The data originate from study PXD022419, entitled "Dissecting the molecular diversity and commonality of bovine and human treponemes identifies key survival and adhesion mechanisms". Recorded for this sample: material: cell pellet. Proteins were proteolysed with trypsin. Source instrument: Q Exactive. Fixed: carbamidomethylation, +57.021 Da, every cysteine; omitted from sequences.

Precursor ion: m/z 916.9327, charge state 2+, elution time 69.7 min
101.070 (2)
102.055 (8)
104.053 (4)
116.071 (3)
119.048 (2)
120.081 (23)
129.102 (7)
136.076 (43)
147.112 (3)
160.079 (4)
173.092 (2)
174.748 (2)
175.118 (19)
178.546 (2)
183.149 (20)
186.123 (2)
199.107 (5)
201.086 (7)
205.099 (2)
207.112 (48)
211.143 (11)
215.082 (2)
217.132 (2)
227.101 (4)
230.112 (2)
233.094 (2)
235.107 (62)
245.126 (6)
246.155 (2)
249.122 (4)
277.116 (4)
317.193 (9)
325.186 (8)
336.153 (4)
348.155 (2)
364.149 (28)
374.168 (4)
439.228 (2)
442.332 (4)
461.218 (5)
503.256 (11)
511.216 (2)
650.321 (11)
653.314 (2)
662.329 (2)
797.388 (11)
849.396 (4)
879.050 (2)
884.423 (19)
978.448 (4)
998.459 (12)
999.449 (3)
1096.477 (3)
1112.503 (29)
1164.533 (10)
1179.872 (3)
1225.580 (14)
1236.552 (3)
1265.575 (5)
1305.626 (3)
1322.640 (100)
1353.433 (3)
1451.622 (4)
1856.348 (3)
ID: YAEFPLNNSFFGEAAR
How sure: 0.99
Elemental formula: C85H117N21O25; Error: -1.1 ppm; Intensity explained: 83%; Bond coverage: 13 of 15; Protein: PPM-type phosphatase domain-containing protein (HMPREF9195_01936, A0AA87TEH6); Residues: 205-220
Identified fragments: E immonium at 102.055, F immonium at 120.081, Y immonium at 136.076, int. AE-CO at 173.092, y1 at 175.118, int. PL-CO at 183.149, int. AE at 201.086, a2 at 207.112, int. PL at 211.143, int. FP-CO at 217.132, b2 at 235.107, int. FP at 245.126, y2 at 246.155, int. EF-CO at 249.122, int. EF at 277.116, y3 at 317.193, int. PLN at 325.186, a3 at 336.153, int. AEF at 348.155, b3 at 364.149, int. EFP at 374.168, int. PLNN at 439.228, y5 at 503.256, b4 at 511.216, y6 at 650.321, y12-NH3++ at 653.314, y7 at 797.388, y8 at 884.423, y9 at 998.459, y10 at 1112.503, y11 at 1225.580, y12-NH3 at 1305.626, y12 at 1322.640